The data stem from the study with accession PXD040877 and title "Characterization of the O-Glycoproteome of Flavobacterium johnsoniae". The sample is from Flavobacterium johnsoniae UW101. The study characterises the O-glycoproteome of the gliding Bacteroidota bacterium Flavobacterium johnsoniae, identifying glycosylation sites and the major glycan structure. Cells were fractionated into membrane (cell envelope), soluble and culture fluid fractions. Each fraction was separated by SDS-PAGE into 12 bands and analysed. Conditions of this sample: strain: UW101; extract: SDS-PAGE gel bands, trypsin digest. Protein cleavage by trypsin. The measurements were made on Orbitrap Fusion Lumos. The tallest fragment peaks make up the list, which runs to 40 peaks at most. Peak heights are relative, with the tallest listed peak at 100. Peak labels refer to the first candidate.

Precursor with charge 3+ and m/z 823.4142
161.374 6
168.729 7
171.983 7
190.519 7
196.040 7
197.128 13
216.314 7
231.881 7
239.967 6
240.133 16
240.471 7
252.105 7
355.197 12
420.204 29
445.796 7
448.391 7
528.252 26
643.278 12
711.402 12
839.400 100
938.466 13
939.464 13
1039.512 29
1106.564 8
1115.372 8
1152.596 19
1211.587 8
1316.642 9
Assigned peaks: y4 528.252 | y5 643.278 | y7 839.400 | y7²⁺ 420.204 | y8 938.466 | y9 1039.512 | y10 1152.596 | b3 355.197 | b7 711.402 | b12 1316.642 | b2-H2O 240.133 | internal VP 197.128 | y8+i 939.464
Call: KEPSVAVTM[+15.9949]DELLTVPVDHESR (probable, 90%)
Modified residues: oxidation on M9
Monoisotopic mass: 2467.2265 Da
Explained intensity: 74%
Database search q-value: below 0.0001
Protein: AAA ATPase, central domain protein (Fjoh_3059, A5FFF0)
Protein's organism: Flavobacterium johnsoniae